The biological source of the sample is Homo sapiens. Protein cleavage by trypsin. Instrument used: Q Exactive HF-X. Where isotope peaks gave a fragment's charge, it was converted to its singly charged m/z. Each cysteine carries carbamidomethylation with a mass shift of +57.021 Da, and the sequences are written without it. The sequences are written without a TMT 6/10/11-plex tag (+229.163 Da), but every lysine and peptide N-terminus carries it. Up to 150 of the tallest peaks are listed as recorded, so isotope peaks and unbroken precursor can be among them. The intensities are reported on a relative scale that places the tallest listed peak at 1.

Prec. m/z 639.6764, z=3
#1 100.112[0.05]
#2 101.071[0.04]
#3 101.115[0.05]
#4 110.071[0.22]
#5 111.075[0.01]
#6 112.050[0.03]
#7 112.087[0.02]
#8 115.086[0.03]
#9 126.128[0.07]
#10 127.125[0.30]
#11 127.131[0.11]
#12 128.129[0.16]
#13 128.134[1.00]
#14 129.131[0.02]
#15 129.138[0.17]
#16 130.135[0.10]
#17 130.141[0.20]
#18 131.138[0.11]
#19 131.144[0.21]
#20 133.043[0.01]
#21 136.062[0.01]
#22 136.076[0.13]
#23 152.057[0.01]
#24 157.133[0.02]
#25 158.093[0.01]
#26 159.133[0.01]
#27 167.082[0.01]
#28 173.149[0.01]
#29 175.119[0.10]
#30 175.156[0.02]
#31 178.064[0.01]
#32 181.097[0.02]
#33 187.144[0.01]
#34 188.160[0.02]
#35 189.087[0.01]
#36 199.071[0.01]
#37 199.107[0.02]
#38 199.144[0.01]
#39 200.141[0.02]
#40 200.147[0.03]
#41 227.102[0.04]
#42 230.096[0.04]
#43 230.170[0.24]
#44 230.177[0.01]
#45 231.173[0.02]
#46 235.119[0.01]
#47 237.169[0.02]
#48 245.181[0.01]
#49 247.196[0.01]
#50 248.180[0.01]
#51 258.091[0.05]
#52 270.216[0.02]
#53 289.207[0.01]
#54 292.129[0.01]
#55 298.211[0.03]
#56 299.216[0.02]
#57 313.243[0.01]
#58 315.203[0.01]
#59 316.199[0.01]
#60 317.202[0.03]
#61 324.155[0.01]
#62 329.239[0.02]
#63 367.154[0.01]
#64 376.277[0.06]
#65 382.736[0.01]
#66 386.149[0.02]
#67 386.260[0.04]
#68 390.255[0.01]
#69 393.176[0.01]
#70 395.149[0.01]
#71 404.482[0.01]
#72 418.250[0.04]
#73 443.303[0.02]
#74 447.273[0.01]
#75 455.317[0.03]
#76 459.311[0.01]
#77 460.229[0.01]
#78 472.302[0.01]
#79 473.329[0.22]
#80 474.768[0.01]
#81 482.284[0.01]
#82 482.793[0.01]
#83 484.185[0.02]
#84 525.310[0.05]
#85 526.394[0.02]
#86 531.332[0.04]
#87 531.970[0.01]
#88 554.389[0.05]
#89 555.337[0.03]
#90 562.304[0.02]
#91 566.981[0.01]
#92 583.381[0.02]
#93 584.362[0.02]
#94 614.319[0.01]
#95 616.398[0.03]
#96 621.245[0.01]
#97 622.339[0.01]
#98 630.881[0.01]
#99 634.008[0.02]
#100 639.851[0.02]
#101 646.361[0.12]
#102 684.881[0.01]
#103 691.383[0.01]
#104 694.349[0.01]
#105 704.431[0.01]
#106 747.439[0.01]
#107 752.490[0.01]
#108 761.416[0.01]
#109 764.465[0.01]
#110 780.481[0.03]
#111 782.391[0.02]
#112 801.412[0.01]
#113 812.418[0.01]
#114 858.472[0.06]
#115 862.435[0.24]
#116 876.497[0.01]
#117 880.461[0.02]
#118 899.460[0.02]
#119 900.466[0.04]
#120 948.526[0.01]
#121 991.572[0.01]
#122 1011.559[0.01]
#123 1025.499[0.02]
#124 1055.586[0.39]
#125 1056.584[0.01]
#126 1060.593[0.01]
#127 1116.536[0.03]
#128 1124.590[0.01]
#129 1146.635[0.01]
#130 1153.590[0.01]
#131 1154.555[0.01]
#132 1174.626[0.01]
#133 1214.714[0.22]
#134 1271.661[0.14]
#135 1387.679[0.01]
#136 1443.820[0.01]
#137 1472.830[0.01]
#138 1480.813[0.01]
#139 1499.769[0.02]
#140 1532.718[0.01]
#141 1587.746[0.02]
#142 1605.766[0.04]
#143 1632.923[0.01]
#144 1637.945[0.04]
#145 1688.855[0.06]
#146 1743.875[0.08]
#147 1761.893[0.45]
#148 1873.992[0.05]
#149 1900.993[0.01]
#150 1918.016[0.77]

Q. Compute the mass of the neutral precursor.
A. Subtract 1.00728 from the m/z and multiply the result by 3: 1916.007 Da.

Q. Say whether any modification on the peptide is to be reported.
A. The answer is no.

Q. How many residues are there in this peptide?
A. It has 12 residues.

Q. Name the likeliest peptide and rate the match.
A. STLDTDYQMTKR
Confidence: very high, 99%
Next best: nothing close

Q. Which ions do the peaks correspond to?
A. 175.119 -> y_1 | 764.465 -> y_4 | 382.736 -> y_4²⁺ | 1055.586 -> y_6 | 1271.661 -> y_8 | 1499.769 -> y_10 | 317.202 -> b_1 | 418.250 -> b_2 | 531.332 -> b_3 | 646.361 -> b_4 | 862.435 -> b_6 | 1025.499 -> b_7 | 158.093 -> y_1-NH3 | 616.398 -> y_3-NH3 | 747.439 -> y_4-NH3 | 1153.590 -> y_7-NH3 | 289.207 -> a_1 | 390.255 -> a_2 | 101.071 -> imm. Q | 112.087 -> imm. R-NH3 | 136.076 -> imm. Y | 230.170 -> intact tag | 126.128 -> reporter ion | 127.125 -> reporter ion | 127.131 -> reporter ion | 128.129 -> reporter ion | 128.134 -> reporter ion | 129.131 -> reporter ion | 129.138 -> reporter ion | 130.135 -> reporter ion | 130.141 -> reporter ion | 131.138 -> reporter ion | 131.144 -> reporter ion | 231.173 -> intact tag isotope | 1056.584 -> y_6 isotope